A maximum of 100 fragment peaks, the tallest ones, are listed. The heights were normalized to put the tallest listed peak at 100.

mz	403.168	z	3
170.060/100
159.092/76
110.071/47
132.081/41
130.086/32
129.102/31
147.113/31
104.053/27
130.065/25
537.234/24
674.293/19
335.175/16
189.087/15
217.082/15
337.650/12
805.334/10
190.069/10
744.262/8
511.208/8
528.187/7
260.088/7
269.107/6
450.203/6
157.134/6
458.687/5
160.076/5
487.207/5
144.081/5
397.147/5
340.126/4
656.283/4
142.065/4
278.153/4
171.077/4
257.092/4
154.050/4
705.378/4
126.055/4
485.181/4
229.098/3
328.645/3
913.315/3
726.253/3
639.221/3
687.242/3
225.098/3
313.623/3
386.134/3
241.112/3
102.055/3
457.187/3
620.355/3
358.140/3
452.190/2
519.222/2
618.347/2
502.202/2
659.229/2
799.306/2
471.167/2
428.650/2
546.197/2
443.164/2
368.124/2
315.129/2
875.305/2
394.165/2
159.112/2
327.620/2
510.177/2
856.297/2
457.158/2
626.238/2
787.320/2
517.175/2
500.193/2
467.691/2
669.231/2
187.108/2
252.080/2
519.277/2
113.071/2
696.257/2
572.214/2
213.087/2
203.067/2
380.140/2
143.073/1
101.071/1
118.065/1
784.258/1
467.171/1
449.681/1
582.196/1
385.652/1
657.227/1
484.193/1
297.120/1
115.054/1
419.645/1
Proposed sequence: WSEMHSDGMK - 99%
PTMs: none
Molecular formula: C50H74N14O17S2
Backbone bonds with an ion: 9 of 9
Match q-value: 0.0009
Termini: one end was not made by the enzyme
Fragment matches:
| m/z | ion |
|---|---|
| 147.113 | y1 |
| 278.153 | y2 |
| 335.175 | y3 |
| 450.203 | y4 |
| 537.234 | y5 |
| 674.293 | y6 |
| 337.650 | y6²⁺ |
| 805.334 | y7 |
| 467.691 | y8²⁺ |
| 511.208 | y9²⁺ |
| 129.102 | y1-H2O |
| 130.086 | y1-NH3 |
| 519.222 | y5-H2O |
| 656.283 | y6-H2O |
| 328.645 | y6-H2O²⁺ |
| 787.320 | y7-H2O |
| 394.165 | y7-H2O²⁺ |
| 458.687 | y8-H2O²⁺ |
| 502.202 | y9-H2O²⁺ |
| 189.087 | internal SE-CO |
| 203.067 | internal SD |
| 217.082 | internal SE |
| 225.098 | internal HS |
| 241.112 | internal MH-CO |
| 260.088 | internal SDG |
| 269.107 | internal MH |
| 340.126 | internal HSD |
| 397.147 | internal HSDG |
| 471.167 | internal MHSD |
| 485.181 | internal SEMH |
| 102.055 | imm. E |
| 104.053 | imm. M |
| 110.071 | imm. H |
| 159.092 | imm. W |

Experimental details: Proteolysis: trypsin. The technique used to fragment the peptides was HCD.